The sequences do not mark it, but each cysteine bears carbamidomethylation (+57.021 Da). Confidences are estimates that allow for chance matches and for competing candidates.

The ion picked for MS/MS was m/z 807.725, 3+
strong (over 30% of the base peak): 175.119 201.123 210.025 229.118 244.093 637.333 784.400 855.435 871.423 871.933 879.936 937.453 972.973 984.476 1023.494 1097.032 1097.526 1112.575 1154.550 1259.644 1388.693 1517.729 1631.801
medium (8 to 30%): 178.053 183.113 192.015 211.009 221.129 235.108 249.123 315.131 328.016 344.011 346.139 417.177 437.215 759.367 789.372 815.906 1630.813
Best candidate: IDFTADQIEEFKEAFSLFDR (99%)
Calculated mass: 2420.1536 Da; Source protein: Myosin light chain 4 (MYL4, P12829); Order not fixed by the main ion series: S16-L17, F18-D19
Ions assigned: 175.12 [y1] | 201.12 [a2] | 221.13 [int. FT-28] | 229.12 [b2] | 235.11 [int. FS] | 244.09 [int. DQ] | 249.12 [int. FT] | 315.13 [int. ADQ] | 437.22 [y3] | 637.33 [y5] | 759.37 [y12(2+)] | 784.40 [y6] | 815.91 [y13(2+)] | 855.44 [y7] | 871.42 [y14-17(2+)] | 879.94 [y14(2+)] | 937.45 [y15(2+)] | 972.97 [y16(2+)] | 984.48 [y8] | 1023.49 [y17(2+)] | 1097.03 [y18(2+)] | 1097.53 [y18(2+) iso1] | 1112.58 [y9] | 1154.55 [y19(2+)] | 1259.64 [y10] | 1388.69 [y11] | 1517.73 [y12] | 1630.81 [y13]

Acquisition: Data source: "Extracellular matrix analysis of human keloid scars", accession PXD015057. Material from Homo sapiens was analysed. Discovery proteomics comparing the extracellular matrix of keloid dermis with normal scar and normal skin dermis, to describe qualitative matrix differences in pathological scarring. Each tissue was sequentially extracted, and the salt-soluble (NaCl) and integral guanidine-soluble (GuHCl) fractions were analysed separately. The sample: material: dermis (de-epithelialized skin); extract: 0.5 M sodium chloride (loosely bound ECM fraction). Cleaved with trypsin. Instrument of acquisition: Q Exactive.